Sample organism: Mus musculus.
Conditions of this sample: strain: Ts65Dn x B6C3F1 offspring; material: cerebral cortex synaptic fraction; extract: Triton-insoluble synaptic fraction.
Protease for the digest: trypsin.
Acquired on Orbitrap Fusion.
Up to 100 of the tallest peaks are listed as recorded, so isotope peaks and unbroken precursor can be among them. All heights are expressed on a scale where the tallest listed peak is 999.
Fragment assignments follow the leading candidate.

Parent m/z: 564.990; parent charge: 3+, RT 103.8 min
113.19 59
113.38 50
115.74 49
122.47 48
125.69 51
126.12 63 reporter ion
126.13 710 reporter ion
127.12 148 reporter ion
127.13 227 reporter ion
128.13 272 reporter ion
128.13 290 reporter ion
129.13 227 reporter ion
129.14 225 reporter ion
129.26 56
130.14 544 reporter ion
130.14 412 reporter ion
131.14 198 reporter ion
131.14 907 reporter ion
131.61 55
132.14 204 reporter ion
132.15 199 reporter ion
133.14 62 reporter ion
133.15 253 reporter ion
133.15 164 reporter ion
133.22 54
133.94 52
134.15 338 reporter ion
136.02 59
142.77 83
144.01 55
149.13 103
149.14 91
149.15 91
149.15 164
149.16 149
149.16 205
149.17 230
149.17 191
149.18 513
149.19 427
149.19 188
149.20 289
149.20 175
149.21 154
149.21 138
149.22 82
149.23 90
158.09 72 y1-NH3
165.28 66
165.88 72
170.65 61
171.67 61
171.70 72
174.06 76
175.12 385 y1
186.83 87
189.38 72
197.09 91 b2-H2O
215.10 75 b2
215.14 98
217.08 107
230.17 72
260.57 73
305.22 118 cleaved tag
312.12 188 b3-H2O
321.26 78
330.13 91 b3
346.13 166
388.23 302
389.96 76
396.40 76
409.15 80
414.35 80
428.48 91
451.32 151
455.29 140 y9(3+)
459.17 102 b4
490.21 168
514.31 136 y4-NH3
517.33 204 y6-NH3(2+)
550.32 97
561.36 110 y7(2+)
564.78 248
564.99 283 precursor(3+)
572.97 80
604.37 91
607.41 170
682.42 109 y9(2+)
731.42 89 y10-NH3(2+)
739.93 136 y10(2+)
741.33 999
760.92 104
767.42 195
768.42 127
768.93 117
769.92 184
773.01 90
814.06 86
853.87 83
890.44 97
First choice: [+42.0106]-ATDELASK[+304.2071]LSRR
Certainty: 0.90
PTMs: acetylation on the N-terminus and a TMTpro tag on K8; Formula: C65[13C]7H126N20[15N]2O24; Protein: EF-hand domain-containing protein D2 (Efhd2, Q9D8Y0); Position in protein: 2-13